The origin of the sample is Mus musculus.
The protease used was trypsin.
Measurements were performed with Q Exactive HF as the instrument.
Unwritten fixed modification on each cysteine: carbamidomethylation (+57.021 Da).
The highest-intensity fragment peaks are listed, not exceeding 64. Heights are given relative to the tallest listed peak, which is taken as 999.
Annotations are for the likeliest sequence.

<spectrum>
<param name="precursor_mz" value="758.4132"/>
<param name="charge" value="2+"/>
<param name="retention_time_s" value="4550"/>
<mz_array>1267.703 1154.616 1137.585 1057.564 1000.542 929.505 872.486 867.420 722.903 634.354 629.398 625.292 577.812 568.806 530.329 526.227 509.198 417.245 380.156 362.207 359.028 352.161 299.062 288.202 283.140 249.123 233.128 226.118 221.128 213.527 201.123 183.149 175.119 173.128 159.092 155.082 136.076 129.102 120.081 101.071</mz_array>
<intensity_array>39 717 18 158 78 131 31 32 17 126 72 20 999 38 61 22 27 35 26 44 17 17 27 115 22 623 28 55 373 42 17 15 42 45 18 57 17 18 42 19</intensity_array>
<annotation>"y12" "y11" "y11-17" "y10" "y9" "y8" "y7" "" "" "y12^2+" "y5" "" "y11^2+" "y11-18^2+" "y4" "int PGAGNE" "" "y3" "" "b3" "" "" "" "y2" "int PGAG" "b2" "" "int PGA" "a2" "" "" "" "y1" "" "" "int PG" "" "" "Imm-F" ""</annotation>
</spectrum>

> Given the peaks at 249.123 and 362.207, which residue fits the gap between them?
The residue matching the gap of 113.084 is leucine or isoleucine (L/I), residue mass 113.084.

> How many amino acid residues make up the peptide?
14 residues.

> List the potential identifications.
TFLPGAGNEVLELR 99%

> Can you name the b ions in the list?
b2 and b3.

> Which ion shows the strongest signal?
That's y11^2+ at m/z 577.812, in other words the last 11 residues (PGAGNEVLELR), charge 2+.

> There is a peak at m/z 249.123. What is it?
At m/z 249.123 the ion is b2, which denotes the first 2 residues (TF), charge 1+.

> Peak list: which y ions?
y1, y2, y3, y4, y5, y7, y8, y9, y10, y11 and y12.